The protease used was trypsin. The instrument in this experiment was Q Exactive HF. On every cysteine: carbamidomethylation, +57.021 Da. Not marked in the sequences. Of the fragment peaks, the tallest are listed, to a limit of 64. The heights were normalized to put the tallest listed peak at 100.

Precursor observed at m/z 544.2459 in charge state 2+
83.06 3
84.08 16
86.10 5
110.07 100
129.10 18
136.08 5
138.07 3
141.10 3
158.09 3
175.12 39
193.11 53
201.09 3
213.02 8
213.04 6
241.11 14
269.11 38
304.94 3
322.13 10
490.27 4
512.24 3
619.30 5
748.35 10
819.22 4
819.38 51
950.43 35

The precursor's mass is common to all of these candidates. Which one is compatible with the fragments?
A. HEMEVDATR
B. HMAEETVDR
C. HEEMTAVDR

(B)

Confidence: 0.99
Peak labels: imm(H) = 110.07; y7+ = 819.38; y1+ = 175.12; b2+ = 269.11; y8+ = 950.43; a2+ = 241.11; b3-H2O+ = 322.13; y6+ = 748.35; y5+ = 619.30; y4+ = 490.27; y1-NH3+ = 158.09; int. AE = 201.09